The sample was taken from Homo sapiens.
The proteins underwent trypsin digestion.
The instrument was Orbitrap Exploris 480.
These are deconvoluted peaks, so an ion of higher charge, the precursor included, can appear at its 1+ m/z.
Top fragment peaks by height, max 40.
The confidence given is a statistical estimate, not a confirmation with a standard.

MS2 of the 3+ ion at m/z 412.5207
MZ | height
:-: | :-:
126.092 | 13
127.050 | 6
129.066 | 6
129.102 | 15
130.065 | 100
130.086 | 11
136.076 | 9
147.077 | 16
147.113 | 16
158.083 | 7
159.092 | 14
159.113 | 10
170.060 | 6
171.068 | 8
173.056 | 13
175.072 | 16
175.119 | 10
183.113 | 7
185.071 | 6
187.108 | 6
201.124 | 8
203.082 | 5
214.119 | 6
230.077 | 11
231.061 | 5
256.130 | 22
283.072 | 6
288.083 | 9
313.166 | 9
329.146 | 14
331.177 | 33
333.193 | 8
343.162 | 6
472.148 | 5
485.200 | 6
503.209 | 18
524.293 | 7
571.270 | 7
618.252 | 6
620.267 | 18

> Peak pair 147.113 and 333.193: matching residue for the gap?
That is a gap of 186.080, so it matches tryptophan (W) (residue mass 186.079).

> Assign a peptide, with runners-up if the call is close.
- SSVNDIGDDWK (0.90)

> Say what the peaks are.
m/z 147.113: y1
m/z 333.193: y2
m/z 620.267: y5
m/z 175.072: b2
m/z 503.209: b5
m/z 129.102: y1-H2O
m/z 130.086: y1-NH3
m/z 256.130: b3-H2O
m/z 485.200: b5-H2O
m/z 147.077: a2
m/z 288.083: internal GDD
m/z 329.146: internal VND
m/z 343.162: internal NDI
m/z 159.092: W immonium

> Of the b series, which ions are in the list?
b2 and b5.